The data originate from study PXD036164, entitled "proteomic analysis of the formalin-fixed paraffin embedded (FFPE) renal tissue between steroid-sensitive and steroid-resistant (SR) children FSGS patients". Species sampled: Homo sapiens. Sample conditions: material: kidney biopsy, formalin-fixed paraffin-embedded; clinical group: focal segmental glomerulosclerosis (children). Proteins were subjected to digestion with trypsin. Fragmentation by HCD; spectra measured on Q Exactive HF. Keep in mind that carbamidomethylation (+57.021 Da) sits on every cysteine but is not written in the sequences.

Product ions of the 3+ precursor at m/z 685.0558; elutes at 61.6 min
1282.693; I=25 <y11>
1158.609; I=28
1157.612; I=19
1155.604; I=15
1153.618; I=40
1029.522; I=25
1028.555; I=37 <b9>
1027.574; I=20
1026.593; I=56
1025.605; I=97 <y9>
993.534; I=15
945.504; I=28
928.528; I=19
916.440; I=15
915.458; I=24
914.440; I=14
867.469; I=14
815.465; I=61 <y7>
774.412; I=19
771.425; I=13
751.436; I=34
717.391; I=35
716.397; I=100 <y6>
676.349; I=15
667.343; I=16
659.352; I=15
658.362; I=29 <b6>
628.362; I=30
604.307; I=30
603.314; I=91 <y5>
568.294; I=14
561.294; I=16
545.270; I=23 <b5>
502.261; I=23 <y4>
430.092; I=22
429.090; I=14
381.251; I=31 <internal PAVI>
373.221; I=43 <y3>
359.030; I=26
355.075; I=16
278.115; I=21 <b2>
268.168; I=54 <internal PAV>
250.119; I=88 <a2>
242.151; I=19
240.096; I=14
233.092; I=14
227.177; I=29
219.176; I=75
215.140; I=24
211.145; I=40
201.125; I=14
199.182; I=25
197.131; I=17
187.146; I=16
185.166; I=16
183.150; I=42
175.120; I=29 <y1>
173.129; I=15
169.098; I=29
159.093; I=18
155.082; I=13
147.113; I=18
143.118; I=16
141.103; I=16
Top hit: NYPAVIIQEPLVLTEPTR
Match probability: 99%
Not ruled out: none
Modified residues: none
Formula: C94H153N23O28
Theoretical neutral mass: 2052.1255 Da
Error: +9.7 ppm
Cleavages seen: 11 of 17
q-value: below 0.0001
Protein's organism: Homo sapiens